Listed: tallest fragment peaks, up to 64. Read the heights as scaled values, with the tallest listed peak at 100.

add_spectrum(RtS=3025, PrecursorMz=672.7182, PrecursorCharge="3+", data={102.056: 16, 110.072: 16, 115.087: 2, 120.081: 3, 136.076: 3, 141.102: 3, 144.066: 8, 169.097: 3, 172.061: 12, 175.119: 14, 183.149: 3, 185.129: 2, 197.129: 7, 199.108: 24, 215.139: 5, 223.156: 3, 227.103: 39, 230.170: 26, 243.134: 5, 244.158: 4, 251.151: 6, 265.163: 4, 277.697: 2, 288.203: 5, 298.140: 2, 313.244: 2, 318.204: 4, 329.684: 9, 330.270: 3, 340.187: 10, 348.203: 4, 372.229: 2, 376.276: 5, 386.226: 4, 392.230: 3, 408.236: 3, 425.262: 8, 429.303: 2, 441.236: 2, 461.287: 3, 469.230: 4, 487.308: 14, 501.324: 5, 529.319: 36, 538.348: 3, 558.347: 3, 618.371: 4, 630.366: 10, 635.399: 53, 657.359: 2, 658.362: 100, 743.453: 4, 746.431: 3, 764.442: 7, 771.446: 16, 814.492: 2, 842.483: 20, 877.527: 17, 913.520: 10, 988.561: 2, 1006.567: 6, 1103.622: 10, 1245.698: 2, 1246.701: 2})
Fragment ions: 175.119: y1, 288.203: y2, 425.262: y3, 538.348: y4, 635.399: y5, 318.204: y5^2, 764.442: y6, 877.527: y7, 1006.567: y8, 1103.622: y9, 1245.698: y11, 529.319: b2, 265.163: b2^2, 658.362: b3, 329.684: b3^2, 771.446: b4, 386.226: b4^2, 842.483: b5, 913.520: b6, 408.236: y3-NH3, 618.371: y5-NH3, 746.431: y6-H2O, 988.561: y8-H2O, 501.324: a2, 630.366: a3, 743.453: a4, 814.492: a5, 141.102: int. AP-CO, 169.097: int. AP, 185.129: int. IA, 199.108: int. PE-CO, 215.139: int. EI-CO, 223.156: int. LH-CO, 227.103: int. PE, 243.134: int. EI, 251.151: int. LH, 298.140: int. APE, 340.187: int. PEL, 348.203: int. PLH, 461.287: int. PLHL, 469.230: int. PELE, 102.056: immonium E, 110.072: immonium H, 230.170: whole tag, 1246.701: y11+i
Top hit: [+229.1629]-AK[+100.0160]EIAAPELEPLHLR (high, 90%)
Chemical formula: C88[13C]4H151N22[15N]O27 | Calculated monoisotopic mass: 2015.1254 Da | Precursor mass error: +3.6 ppm | Bonds covered: 13 of 14 | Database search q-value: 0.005 | Species: Mus musculus | Observed mass: 2015.133 Da

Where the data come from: The biological material was derived from Mus musculus. Recorded for this sample: strain: C57BL/6 background; material: tibialis anterior muscle; health: mixed: healthy and Duchenne muscular dystrophy models; time: 16 weeks of age; multiplexed genotypes: wild type, mdx, mdx52 (3 mice each); fraction: IEF fraction 48. The digesting enzyme was trypsin. Which instrument and fragmentation? Q Exactive and HCD.